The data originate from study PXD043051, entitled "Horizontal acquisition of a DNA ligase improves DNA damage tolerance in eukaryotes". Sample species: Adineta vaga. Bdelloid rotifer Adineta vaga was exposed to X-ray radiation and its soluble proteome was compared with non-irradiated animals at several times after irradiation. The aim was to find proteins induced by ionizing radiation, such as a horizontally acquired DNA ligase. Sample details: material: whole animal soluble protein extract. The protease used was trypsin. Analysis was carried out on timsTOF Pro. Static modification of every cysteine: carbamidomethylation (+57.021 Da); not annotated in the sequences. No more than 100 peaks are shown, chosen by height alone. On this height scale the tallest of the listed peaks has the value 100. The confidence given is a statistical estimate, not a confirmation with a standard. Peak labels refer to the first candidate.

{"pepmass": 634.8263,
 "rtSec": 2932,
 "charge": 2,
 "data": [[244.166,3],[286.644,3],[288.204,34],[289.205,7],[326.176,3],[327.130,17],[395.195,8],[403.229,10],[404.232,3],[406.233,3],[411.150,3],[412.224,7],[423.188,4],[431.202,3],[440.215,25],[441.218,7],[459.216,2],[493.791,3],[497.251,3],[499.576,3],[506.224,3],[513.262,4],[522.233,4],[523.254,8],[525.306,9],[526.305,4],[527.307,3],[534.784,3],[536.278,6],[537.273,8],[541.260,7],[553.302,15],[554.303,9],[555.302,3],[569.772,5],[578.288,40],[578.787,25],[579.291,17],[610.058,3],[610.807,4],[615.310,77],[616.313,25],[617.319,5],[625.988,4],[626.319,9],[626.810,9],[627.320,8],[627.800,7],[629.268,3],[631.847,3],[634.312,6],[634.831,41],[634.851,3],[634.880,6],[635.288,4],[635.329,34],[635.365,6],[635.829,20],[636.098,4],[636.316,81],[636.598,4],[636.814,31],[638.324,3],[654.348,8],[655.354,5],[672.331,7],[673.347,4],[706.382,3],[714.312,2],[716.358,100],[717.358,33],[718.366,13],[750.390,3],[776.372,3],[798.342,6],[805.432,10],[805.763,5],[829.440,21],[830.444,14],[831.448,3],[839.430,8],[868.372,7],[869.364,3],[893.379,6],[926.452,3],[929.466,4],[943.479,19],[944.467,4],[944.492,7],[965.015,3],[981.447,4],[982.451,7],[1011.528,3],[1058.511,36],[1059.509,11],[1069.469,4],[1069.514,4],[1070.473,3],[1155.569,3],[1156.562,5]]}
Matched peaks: 288.204 y2 +LR, 403.229 y3 +D, 615.310 y5 +PD, 716.358 y6 +T, 829.440 y7 +I, 943.479 y8 +N, 1058.511 y9 +D, 1155.569 y10 +P, 578.288 y10²⁺, 326.176 b3 +LPD, 440.215 b4 +N, 553.302 b5 +I, 654.348 b6 +T, 981.447 b9 +PDD, 926.452 y8-NH3, 569.772 y10-NH3²⁺, 423.188 b4-NH3, 536.278 b5-NH3, 412.224 a4, 525.306 a5, 626.319 prec-NH3²⁺, 634.831 prec²⁺, 327.130 internal PDN, 541.260 internal PDNIT, 289.205 y2+i, 404.232 y3+i, 441.218 b4+i, 526.305 a5+i, 527.307 a5+2i, 554.303 b5+i, 555.302 b5+2i, 578.787 y10²⁺+i, 579.291 y10²⁺+2i, 616.313 y5+i, 617.319 y5+2i, 655.354 b6+i, 717.358 y6+i, 718.366 y6+2i, 830.444 y7+i, 831.448 y7+2i, 1059.509 y9+i
Proposed sequence: LPDNITPDDLR - 99%
PTMs: none | Calculated mass: 1267.6408 Da | Mass error: -2.2 ppm | Intensity explained: 63% | Measured neutral mass: 1267.638 Da | Stretches of unproven order: P7-D8, L10-R11